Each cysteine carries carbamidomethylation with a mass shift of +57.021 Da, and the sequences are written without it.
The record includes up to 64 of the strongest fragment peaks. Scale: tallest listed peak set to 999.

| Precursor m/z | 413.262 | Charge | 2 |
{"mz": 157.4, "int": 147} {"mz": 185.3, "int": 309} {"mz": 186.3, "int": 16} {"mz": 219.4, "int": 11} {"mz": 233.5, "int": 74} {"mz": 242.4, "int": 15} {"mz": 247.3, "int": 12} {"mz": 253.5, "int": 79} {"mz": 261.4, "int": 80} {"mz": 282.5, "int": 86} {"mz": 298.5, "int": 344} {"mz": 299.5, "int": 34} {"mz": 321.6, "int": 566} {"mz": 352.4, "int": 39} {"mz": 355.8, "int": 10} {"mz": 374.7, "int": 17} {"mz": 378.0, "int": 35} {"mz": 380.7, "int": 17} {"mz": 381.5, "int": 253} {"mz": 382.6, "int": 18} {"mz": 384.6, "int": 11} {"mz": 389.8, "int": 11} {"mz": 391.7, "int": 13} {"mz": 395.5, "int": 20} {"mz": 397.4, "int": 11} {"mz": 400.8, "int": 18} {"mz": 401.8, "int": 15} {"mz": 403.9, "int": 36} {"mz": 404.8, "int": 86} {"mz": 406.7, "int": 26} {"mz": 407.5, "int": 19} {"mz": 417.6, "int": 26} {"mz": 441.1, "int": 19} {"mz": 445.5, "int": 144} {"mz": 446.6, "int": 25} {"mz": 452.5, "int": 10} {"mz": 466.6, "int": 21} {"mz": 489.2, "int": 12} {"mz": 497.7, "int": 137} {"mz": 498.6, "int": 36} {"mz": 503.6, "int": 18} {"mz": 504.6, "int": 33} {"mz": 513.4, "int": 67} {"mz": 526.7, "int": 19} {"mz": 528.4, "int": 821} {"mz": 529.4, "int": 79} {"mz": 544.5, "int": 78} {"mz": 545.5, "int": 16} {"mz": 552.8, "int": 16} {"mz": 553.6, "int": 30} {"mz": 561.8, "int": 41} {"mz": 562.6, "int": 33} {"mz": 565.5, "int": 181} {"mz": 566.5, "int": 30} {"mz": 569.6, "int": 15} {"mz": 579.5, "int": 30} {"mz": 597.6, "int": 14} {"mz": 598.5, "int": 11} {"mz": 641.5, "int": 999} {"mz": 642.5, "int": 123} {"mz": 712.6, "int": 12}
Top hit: ALLFEVK[+6.0201] (0.80) / anything else (0.20)
Neutral mass: 824.509 Da
Ion assignments: 381.5 = y3, 528.4 = y4, 641.5 = y5, 321.6 = y5++, 378.0 = y6++, 185.3 = b2, 298.5 = b3, 445.5 = b4, 157.4 = a2, 404.8 = precursor-H2O++, 382.6 = y3 iso1, 446.6 = b4 iso1, 529.4 = y4 iso1, 642.5 = y5 iso1

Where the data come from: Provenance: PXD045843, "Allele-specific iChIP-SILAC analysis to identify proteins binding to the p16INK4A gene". Origin (species): Homo sapiens. Conditions of this sample: strain: HCT116; material: cells; treatment: anti-FLAG immunoprecipitation (iChIP of p16INK4A locus). Protein digestion was performed with trypsin. The instrument was LTQ Orbitrap Velos, and the fragmentation method was CID. Fragment m/z values are accurate only to about 0.5.